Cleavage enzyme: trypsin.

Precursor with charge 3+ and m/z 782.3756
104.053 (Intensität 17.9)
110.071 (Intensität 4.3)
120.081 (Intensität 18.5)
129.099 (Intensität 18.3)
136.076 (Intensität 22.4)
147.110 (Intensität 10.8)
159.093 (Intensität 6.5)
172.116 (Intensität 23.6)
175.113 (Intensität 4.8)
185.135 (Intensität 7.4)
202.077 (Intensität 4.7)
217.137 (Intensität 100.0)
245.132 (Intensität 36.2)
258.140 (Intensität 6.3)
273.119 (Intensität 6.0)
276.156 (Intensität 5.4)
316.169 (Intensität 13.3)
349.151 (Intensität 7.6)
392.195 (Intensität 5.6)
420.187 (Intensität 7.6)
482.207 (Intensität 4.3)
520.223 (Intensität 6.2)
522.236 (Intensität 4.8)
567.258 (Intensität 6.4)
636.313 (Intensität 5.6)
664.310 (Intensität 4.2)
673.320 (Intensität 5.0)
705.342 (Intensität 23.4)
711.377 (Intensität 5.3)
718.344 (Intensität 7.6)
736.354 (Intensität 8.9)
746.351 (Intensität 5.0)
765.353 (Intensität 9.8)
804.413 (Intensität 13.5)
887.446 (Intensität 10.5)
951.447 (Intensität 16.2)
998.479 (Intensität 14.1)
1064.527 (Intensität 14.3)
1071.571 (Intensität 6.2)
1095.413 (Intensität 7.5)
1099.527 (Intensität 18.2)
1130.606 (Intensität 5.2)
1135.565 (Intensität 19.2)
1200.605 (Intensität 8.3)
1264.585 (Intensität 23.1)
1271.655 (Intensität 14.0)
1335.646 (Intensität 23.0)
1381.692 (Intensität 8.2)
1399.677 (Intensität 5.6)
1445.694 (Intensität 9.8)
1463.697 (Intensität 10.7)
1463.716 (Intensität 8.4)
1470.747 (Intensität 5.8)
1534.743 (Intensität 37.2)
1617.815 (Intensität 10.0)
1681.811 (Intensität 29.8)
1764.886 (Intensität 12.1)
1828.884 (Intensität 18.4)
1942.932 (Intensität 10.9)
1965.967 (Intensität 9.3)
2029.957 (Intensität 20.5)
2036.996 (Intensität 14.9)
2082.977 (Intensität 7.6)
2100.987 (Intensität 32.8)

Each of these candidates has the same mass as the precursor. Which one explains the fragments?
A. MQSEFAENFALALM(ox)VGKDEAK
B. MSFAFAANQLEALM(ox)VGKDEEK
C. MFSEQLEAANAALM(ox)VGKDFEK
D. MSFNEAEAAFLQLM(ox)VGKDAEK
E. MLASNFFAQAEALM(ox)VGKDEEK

Answer: E, MLASNFFAQAEALM(ox)VGKDEEK.

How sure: 99%
Labelled peaks: 104.053 immonium M | 120.081 immonium F | 147.110 y1 | 217.137 a2 | 245.132 b2 | 258.140 y2-H2O | 273.119 int ASN | 276.156 y2 | 316.169 b3 | 349.151 int SNF | 420.187 int ASNF | 520.223 y4 | 636.313 a6 | 664.310 b6 | 705.342 y6 | 804.413 y7 | 887.446 y8-CH4SO | 951.447 y8 | 1064.527 y9 | 1071.571 y10-CH4SO | 1135.565 y10 | 1200.605 y11-CH4SO | 1271.655 y12-CH4SO | 1335.646 y12 | 1445.694 y13-H2O | 1463.697 y13 | 1470.747 y14-CH4SO | 1534.743 y14 | 1617.815 y15-CH4SO | 1681.811 y15 | 1764.886 y16-CH4SO | 1828.884 y16 | 1942.932 y17 | 1965.967 y18-CH4SO | 2029.957 y18 | 2036.996 y19-CH4SO | 2082.977 y19-H2O | 2100.987 y19